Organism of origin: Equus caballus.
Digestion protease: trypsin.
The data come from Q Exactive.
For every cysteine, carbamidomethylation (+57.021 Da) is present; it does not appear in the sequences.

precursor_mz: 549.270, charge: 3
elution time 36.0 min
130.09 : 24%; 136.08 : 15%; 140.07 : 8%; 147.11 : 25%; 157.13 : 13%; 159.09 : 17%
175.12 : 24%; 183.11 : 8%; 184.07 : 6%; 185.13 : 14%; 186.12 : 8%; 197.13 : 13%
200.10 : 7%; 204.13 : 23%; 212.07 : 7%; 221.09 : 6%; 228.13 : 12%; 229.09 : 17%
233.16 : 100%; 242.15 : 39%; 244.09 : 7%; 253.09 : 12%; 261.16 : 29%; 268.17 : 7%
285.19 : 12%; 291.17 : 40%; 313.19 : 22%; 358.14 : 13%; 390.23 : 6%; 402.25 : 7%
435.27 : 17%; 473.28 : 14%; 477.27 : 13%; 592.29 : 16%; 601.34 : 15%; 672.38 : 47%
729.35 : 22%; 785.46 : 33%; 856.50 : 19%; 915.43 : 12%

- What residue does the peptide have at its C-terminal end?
  K, lysine.

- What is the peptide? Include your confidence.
  IFINNEWHDSVSGK (firm, 99%)

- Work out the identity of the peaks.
  233.16 = a2, 291.17 = y3, 261.16 = b2, 147.11 = y1, 130.09 = y1-NH3, 204.13 = y2, 729.35 = y7, 229.09 = internal NN, 159.09 = W immonium, 592.29 = y6, 477.27 = y5, 358.14 = internal NNE, 915.43 = y8, 253.09 = internal HD, 228.13 = internal IN, 186.12 = y2-H2O, 244.09 = internal NE, 390.23 = y4

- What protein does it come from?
  Aldehyde dehydrogenase 1A1 (ALDH1A1, P15437), residues 23 to 36.

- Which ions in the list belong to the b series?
  b2.

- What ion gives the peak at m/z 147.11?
  That's y1 at m/z 147.11, in other words the last residue (K), charge 1+.